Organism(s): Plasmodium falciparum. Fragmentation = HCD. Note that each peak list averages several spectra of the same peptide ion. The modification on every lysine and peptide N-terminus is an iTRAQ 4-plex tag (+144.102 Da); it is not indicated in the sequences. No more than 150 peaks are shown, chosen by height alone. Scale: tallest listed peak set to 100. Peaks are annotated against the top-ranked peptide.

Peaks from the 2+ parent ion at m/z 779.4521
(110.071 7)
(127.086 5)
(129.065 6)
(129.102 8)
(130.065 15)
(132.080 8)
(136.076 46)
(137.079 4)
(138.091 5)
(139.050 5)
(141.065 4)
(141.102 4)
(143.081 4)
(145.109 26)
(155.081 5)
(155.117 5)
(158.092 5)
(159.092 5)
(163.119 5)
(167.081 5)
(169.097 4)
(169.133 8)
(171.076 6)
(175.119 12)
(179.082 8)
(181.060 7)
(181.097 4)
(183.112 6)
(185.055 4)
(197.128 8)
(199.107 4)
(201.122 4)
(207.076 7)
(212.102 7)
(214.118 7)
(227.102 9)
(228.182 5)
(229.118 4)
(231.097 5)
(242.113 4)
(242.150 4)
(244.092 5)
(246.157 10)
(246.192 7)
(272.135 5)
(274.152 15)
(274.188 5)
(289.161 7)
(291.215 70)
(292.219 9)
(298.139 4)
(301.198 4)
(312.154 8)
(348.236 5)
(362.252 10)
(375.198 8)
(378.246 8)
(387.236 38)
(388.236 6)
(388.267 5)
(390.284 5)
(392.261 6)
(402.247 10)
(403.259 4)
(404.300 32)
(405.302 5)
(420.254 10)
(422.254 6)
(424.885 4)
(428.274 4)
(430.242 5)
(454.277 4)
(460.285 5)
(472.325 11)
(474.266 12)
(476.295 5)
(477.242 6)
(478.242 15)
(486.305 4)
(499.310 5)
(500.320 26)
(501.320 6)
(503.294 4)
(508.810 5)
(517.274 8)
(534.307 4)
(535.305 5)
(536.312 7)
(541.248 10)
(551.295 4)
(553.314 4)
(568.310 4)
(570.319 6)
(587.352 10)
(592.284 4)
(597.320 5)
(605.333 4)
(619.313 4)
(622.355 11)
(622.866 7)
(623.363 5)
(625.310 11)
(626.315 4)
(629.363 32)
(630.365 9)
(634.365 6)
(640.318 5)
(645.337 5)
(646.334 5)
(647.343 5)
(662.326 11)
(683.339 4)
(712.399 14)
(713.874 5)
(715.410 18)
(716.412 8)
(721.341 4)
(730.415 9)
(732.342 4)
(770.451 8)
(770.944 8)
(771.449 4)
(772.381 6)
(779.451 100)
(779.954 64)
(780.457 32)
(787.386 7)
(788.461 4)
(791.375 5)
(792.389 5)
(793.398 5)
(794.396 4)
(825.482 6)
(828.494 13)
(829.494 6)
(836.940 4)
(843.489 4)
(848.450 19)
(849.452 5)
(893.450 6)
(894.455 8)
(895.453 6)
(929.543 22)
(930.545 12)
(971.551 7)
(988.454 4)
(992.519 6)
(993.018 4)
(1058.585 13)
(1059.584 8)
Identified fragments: 175.119 y1+ +R, 375.198 y3+ +AE, 474.266 y4+ +V, 587.352 y5+ +I, 715.410 y6+ +Q, 828.494 y7+ +L, 929.543 y8+ +T, 1058.585 y9+ +E, 274.152 b1+ +E, 387.236 b2+ +L, 500.320 b3+ +L, 629.363 b4+ +E, 730.415 b5+ +T, 843.489 b6+ +L, 971.551 b7+ +Q, 158.092 y1-NH3+, 570.319 y5-NH3+, 634.365 y11-NH3++, 712.399 b5-H2O+, 825.482 b6-H2O+, 246.157 a1+, 472.325 a3+, 770.451 precursor-H2O++, 779.451 precursor++, 145.109 intact tag, 388.236 b2+ M+1, 501.320 b3+ M+1, 630.365 b4+ M+1, 716.412 y6+ M+1, 770.944 precursor-H2O++ M+1, 771.449 precursor-H2O++ M+2, 779.954 precursor++ M+1, 780.457 precursor++ M+2, 829.494 y7+ M+1, 930.545 y8+ M+1, 1059.584 y9+ M+1
Assignment: ELLETLQIVAER
Probability: 0.99
Elemental formula: C66[13C]3H120N17[15N]O22 | Calculated monoisotopic mass: 1556.8896 Da | Share of listed intensity explained: 43% | Backbone bonds with an ion: 10 of 11 | Order taken from the database: A10-E11